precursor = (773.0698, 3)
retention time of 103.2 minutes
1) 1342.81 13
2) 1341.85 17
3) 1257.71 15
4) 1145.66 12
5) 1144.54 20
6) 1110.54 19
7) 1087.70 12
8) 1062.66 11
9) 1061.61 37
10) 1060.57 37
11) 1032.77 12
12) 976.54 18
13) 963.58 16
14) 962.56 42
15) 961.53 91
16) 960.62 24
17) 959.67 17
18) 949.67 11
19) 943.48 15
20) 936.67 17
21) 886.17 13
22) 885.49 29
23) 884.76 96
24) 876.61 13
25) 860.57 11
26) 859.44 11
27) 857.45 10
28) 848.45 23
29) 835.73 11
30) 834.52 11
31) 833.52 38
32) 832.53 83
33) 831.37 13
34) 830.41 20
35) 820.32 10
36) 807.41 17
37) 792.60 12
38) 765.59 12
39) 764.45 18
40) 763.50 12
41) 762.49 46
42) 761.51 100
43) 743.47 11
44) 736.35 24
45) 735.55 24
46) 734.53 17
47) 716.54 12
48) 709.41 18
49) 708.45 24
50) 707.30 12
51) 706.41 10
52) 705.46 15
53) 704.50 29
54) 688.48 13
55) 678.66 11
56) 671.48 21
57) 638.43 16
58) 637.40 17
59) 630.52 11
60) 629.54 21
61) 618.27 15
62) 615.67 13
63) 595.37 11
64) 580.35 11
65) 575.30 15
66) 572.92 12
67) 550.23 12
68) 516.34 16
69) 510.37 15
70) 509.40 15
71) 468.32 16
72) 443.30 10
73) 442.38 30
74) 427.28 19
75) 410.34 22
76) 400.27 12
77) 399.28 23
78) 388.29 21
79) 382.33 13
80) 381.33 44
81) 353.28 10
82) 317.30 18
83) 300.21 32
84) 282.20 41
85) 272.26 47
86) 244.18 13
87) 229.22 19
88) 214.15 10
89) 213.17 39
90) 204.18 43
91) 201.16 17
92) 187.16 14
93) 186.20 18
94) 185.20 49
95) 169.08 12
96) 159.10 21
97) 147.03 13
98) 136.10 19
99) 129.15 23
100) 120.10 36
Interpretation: VLSVC(triox)PSNKPAIVEAGGMQALGK (prob. 90%)
Mass error: +2.5 ppm | Share of listed intensity explained: 57% | Source protein: Junction plakoglobin (JUP, P14923) | Protein's organism: Homo sapiens | Neutral mass: 2316.188 Da | Order not shown by the fragments: V1-L2, P6-S7, P10-A11, G17-M18
Peak labels:
ion	m/z
y1-18	129.15
y1	147.03
a2	185.20
y2	204.18
b2	213.17
a3	272.26
b3-18	282.20
b3	300.21
y3	317.30
b4-18 or y8^2	381.33
y4	388.29
b4	399.28
y5	516.34
b5	550.23
b11^2	572.92
b12^2	629.54
y14^2	671.48
y7	704.50
y7+i	705.46
y15^2	735.55
b14^2 or y8-18	743.47
y8	761.51
y8+i	762.49
y16^2	792.60
b16^2	807.41
b8-18	830.41
y9	832.53
y9+i	833.52
b8	848.45
y18^2	884.76
y10-18	943.48
y10	961.53
y10+i	962.56
b9	976.54
y11	1060.57
b11	1144.54
b11+i	1145.66
b12	1257.71
y14	1341.85
y14+i	1342.81

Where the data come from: Derived from Homo sapiens. Experimental condition: material: neuron-derived exosomes from blood plasma; clinical group: Parkinson disease; extract: L1CAM immunocapture, S-trap tryptic digest. Enzyme: trypsin. MS/MS on Orbitrap Fusion, fragmentation by HCD. Low-resolution MS/MS; allow 0.5 m/z on fragment masses.